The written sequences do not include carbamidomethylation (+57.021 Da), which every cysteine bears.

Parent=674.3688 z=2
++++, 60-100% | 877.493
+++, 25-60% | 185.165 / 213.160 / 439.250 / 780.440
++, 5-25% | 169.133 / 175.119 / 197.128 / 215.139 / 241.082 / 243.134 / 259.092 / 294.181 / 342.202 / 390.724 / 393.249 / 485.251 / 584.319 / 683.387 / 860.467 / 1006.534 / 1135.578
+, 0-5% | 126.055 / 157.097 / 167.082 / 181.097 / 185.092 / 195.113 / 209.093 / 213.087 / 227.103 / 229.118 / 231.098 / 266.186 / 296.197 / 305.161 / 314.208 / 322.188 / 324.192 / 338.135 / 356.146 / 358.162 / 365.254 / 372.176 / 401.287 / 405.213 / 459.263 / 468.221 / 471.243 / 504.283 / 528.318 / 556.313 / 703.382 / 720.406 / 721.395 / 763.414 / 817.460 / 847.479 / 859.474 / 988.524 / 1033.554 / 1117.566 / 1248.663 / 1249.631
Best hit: VLEEPPVVYFR
Probability: 0.99
Also possible: none in contention
Elemental formula: C65H98N14O17; Precursor error: -0.3 ppm; Intensity explained: 93%; Measured neutral mass: 1346.723 Da; Residues the ladder does not order: none
Identified fragments:
- int(PV-CO), 169.13
- y(1), 175.12
- a(2), 185.17
- int(PP), 195.11
- int(PV), 197.13
- int(EP-H2O), 209.09
- b(2), 213.16
- int(LE-CO), 215.14
- int(EP), 227.10
- int(EE-CO), 231.10
- int(EE-H2O), 241.08
- int(LE), 243.13
- int(EE), 259.09
- int(PPV), 294.18
- int(PVV), 296.20
- y(2)-NH3, 305.16
- a(3), 314.21
- y(2), 322.19
- b(3)-H2O, 324.19
- int(EEP-H2O), 338.14
- b(3), 342.20
- int(EEP), 356.15
- int(LEE), 372.18
- y(6) 2+, 390.72
- int(PPVV), 393.25
- y(7) 2+, 439.25
- int(PVVY), 459.26
- y(3)-NH3, 468.22
- b(4), 471.24
- y(3), 485.25
- int(PPVVY), 556.31
- y(4), 584.32
- y(5), 683.39
- int(PPVVYF), 703.38
- y(6)-NH3, 763.41
- y(6), 780.44
- y(7)-NH3, 860.47
- y(7), 877.49
- y(8)-H2O, 988.52
- y(8), 1006.53
- y(9)-H2O, 1117.57
- y(9), 1135.58
- y(10), 1248.66

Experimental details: Sample conditions: run type: standard. These are HCD spectra. Origin: chemical peptide synthesis.